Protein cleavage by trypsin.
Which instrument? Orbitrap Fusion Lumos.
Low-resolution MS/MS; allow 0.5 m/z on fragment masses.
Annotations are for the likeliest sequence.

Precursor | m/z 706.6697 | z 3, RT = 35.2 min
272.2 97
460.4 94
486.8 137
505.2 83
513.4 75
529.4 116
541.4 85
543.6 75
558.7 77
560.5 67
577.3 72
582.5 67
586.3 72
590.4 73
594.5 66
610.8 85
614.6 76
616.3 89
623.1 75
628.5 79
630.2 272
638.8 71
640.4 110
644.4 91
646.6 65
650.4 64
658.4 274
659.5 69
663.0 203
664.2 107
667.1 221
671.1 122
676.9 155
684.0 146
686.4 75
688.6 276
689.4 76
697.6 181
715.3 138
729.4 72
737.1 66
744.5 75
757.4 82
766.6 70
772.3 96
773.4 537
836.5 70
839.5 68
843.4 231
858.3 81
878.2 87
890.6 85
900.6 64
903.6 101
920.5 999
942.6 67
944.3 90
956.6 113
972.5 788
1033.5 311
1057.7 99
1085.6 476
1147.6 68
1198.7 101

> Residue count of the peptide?
It contains 18 residues.

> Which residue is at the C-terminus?
Arginine [R].

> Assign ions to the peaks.
272.2 is y2; 486.8 is b9++; 513.4 is b4; 529.4 is y4; 616.3 is a5; 640.4 is y5-H2O; 644.4 is b5; 658.4 is y5; 659.5 is y5 isotope; 715.3 is b6; 772.3 is b7; 773.4 is y6; 843.4 is b8; 920.5 is y7; 972.5 is b9 or b17++; 1033.5 is y8; 1085.6 is b10; 1198.7 is b11

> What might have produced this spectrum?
{"VFHEMAGAELLFDEQEPR": "99%"}

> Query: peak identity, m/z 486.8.
m/z 486.8 is b9++: the first 9 residues (VFHEMAGAE), charge 2+.

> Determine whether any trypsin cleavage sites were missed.
There are none.

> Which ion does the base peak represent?
The identity of the m/z 920.5 peak is y7: the last 7 residues (FDEQEPR), charge 1+.

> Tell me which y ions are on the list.
y2, y4, y5, y6, y7 and y8.